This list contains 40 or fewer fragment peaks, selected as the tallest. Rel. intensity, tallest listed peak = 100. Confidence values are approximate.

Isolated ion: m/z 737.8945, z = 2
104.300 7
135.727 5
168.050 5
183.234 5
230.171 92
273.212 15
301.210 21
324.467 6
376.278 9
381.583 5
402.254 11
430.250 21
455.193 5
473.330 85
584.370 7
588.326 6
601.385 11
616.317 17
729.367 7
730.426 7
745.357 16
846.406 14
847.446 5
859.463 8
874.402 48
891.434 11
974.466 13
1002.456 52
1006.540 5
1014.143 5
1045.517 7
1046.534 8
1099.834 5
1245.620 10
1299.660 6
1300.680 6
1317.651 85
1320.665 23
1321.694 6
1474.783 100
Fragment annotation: y1 at 376.278 | y2 at 473.330 | y3 at 601.385 | y4 at 730.426 | y5 at 859.463 | y7 at 1045.517 | b1 at 301.210 | b2 at 430.250 | b4 at 616.317 | b5 at 745.357 | b6 at 874.402 | b7 at 1002.456 | y3-NH3 at 584.370 | a1 at 273.212 | a2 at 402.254 | a6 at 846.406 | a7 at 974.466 | prec-NH3++ at 729.367 | prec at 1474.783 | cleaved tag at 230.171
Hits:
1. (tmt)-AEGEEEQPK(tmt) (prob. 99%)
Modifications: a TMT 6/10/11-plex tag on the N-terminus and a TMT 6/10/11-plex tag on K9 | Molecular formula: C57[13C]8H105N13[15N]2O23 | Calculated mass: 1473.7717 Da | Error: +1.9 ppm | Source protein: Protein XRP2 (Rp2, Q9EPK2) | Species: Mus musculus

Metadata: The sample under study is from Mus musculus. Sample details: material: brain myelin; mixed conditions: wild type and FA2H knockout at 6, 13 and 17 months. enzyme=trypsin. Instrument used: LTQ Orbitrap Velos. Peaks come from MaxQuant's processed lists, in which most multiply charged fragments are given as 1+.